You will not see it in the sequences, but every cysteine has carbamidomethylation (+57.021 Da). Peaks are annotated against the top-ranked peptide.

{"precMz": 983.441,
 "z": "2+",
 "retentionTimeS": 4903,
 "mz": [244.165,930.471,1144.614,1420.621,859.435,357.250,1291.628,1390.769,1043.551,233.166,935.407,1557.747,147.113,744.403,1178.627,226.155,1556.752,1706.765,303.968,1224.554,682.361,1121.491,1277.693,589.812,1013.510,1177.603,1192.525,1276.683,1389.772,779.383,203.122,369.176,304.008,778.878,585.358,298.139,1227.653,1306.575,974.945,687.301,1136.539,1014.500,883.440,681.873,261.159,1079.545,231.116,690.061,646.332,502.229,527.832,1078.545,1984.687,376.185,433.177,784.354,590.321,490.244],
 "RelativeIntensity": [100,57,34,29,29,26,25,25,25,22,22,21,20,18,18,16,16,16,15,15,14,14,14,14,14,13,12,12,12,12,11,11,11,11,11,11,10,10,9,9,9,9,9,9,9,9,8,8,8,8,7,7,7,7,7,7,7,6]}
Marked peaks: 147.113 y1 +K, 935.407 y8, 1121.491 y9 +W, 1192.525 y10 +A, 1306.575 y11 +N, 1420.621 y12 +N, 231.116 b2 +MV, 433.177 b4 +SD, 203.122 a2
What it could be:
#1 MVSDINNAWGCLEQ(+0.98)AEK: strong, 85%
Formula: C82H128N22O30S2
Monoisotopic mass: 1964.8608 Da
Source protein: Alpha-actinin-1 (ACTN1, Q3B7N2)
Species: Bos taurus
Residues the ladder does not order: M1-V2, S3-D4, G10-E16

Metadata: Origin (species): Bos taurus. Experimental condition: material: hypothalamic arcuate nucleus. Proteins were proteolysed with trypsin. Instrument and fragmentation method: Q Exactive HF, HCD.